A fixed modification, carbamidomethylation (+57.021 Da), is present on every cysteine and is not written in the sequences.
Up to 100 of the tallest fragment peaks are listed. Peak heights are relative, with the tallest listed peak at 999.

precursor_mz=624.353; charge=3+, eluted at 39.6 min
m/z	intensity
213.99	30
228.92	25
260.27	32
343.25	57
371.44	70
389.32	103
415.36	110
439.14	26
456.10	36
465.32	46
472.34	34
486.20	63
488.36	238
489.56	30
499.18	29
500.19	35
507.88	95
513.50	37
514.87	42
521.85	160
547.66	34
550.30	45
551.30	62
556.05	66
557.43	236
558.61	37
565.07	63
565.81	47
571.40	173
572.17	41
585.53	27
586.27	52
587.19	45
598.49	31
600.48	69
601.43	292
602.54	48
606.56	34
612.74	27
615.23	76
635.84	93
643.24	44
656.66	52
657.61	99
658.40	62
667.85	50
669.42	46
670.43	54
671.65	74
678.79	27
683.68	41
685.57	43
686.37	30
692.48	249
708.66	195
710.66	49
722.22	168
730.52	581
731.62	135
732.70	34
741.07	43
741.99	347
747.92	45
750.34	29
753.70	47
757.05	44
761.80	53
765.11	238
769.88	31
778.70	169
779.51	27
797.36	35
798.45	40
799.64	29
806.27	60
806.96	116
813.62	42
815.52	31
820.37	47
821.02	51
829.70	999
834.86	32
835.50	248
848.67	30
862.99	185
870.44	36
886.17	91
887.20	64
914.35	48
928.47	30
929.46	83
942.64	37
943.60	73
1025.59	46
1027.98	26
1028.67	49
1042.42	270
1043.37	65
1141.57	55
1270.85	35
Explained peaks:
260.27,y2
389.32,y3
488.36,y4
601.43,y5
730.52,y6
415.36,y7++
942.64,y8
708.66,y12++
765.11,y13++
343.25,b3
557.43,b5
685.57,b6
929.46,b8
465.32,b8++
521.85,b9++
1141.57,b10
571.40,b10++
1270.85,b11
635.84,b11++
692.48,b12++
741.99,b13++
862.99,b15++
829.70,y14++ or y7
489.56,y4 isotope
558.61,b5 isotope
602.54,y5 isotope
731.62,y6 isotope
Candidates, best first:
#1 VNEITKEDIVELVEIK (0.99)
Chemical formula: C83H143N19O29
Backbone bonds with an ion: 12 of 15
Protein: Acetate CoA-transferase YdiF (ydiF, A0A136WE04)
Location: 144-159
Taxon: Anaerotignum neopropionicum
Neutral mass: 1870.037 Da
Order not fixed by the main ion series: V1-E3, E7-D8

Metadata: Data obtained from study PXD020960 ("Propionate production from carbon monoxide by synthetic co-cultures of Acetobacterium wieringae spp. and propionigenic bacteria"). The study covers Acetobacterium wieringae and Anaerotignum neopropionicum DSM 3847. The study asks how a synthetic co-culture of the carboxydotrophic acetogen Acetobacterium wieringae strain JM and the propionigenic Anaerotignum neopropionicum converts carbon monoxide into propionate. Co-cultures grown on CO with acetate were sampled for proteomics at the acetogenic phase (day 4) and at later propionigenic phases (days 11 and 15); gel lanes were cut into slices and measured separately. Conditions of this sample: strain: Acetobacterium wieringae strain JM + Anaerotignum neopropionicum DSM 3847; material: cell pellet; treatment: carbon monoxide with 20 mM acetate; medium: basal medium with 1 mM formate, 0.1 g/L yeast extract, 20 mM acetate, CO/N2/CO2 (50:30:20) headspace; time: day 4; extract: SDS lysate, in-gel trypsin digest; fraction: gel slice 2. Proteins were subjected to digestion with trypsin. Instrument and fragmentation method: LTQ Orbitrap, CID. Fragment m/z values are accurate only to about 0.5.